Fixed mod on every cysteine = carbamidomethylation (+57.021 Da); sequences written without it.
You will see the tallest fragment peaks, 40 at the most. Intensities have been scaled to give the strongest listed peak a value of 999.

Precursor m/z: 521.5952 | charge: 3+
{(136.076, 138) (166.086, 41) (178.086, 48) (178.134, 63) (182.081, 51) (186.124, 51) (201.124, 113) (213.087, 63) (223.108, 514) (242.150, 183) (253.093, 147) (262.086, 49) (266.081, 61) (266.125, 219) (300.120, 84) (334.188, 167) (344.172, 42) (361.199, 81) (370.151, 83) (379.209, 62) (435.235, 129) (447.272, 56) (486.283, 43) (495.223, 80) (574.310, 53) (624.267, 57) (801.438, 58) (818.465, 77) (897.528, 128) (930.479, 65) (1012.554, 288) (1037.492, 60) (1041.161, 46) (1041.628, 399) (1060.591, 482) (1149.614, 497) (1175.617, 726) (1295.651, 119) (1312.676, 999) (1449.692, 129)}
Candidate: SYHDIENIRPRY
ID confidence: 99%
PTMs: none
Error: +0.0 ppm
Share of listed intensity explained: 55%
Neutral mass: 1561.764 Da
Annotation:
{(136.076, 138) [immonium Y] (166.086, 41) [unassigned] (178.086, 48) [unassigned] (178.134, 63) [unassigned] (182.081, 51) [y1] (186.124, 51) [unassigned] (201.124, 113) [unassigned] (213.087, 63) [unassigned] (223.108, 514) [a2] (242.150, 183) [unassigned] (253.093, 147) [internal-HD] (262.086, 49) [unassigned] (266.081, 61) [unassigned] (266.125, 219) [unassigned] (300.120, 84) [unassigned] (334.188, 167) [unassigned] (344.172, 42) [unassigned] (361.199, 81) [unassigned] (370.151, 83) [b3-H2O] (379.209, 62) [unassigned] (435.235, 129) [y3] (447.272, 56) [unassigned] (486.283, 43) [unassigned] (495.223, 80) [internal-HDIE] (574.310, 53) [y4-NH3] (624.267, 57) [unassigned] (801.438, 58) [y6-NH3] (818.465, 77) [y6] (897.528, 128) [unassigned] (930.479, 65) [y7-NH3] (1012.554, 288) [unassigned] (1037.492, 60) [unassigned] (1041.161, 46) [unassigned] (1041.628, 399) [unassigned] (1060.591, 482) [y8] (1149.614, 497) [unassigned] (1175.617, 726) [y9] (1295.651, 119) [y10-NH3] (1312.676, 999) [y10] (1449.692, 129) [unassigned]}

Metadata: The sample was sourced from Caenorhabditis elegans. Recorded for this sample: strain: syp-4::ha(ie29); gfp::cosa-1(meIs8); genotype: HA-tagged SYP-4, GFP-tagged COSA-1; material: meiotic nuclei from germline; time: young adult (48 hours after L1); medium: peptone-enriched nematode growth medium with E. coli OP50; treatment: bait: anti-HA antibody (SYP-4::HA); extract: anti-HA immunoprecipitation, in-gel digestion. Protease: chymotrypsin.